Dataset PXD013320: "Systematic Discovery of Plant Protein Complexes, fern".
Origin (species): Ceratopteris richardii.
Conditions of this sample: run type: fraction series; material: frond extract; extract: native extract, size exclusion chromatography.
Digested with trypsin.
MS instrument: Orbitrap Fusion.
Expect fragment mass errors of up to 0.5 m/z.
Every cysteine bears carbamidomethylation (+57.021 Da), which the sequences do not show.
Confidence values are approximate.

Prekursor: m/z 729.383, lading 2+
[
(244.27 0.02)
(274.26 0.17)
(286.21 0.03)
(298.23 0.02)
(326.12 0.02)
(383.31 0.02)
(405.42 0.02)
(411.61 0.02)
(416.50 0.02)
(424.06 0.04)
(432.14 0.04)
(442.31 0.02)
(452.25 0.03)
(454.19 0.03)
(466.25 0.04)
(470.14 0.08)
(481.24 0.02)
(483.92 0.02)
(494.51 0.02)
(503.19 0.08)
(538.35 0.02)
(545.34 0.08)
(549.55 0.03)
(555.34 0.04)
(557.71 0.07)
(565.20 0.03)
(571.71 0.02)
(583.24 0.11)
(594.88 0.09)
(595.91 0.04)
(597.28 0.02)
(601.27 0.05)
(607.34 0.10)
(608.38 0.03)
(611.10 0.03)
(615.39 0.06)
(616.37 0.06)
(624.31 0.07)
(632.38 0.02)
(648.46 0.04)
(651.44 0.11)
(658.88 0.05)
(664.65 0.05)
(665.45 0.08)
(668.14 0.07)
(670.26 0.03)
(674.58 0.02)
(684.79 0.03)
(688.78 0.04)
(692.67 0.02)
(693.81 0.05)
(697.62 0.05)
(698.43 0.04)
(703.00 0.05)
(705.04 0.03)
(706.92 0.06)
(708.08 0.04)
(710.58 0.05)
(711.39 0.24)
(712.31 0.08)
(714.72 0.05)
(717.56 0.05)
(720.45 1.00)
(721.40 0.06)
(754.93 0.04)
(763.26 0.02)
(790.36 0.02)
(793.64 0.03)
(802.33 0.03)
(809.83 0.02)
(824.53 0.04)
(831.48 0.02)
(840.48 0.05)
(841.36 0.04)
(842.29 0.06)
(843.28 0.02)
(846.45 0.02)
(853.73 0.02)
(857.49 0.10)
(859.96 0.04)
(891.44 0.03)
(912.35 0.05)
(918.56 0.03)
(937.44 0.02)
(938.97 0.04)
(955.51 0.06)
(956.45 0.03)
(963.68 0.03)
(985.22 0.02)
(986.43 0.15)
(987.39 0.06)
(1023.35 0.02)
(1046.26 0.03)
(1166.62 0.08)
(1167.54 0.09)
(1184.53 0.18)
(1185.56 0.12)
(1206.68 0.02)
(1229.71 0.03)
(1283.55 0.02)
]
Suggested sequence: EVDKEQLINDVR
ID confidence: firm
Competing matches: nothing close
Chemical formula: C61H104N18O23
Monoisotopic mass: 1456.7522 Da
Share of listed intensity explained: 47%
Bond coverage: 6 of 11
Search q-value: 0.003
Precursor neutral mass: 1456.751 Da
Labelled peaks: 720.45 [p-H2O++], 711.39 [y6-H2O or b6-H2O], 1184.53 [b10], 274.26 [y2], 986.43 [y8], 1185.56 [b10 13C], 583.24 [b5-H2O], 857.49 [y7], 1167.54 [b10-NH3], 503.19 [y4], 1166.62 [b10-H2O], 955.51 [b8], 987.39 [y8 13C], 601.27 [b5], 840.48 [y7-NH3], 454.19 [b4-H2O], 1229.71 [y10], 956.45 [b8 13C], 1283.55 [b11], 937.44 [b8-H2O], 326.12 [b3-H2O]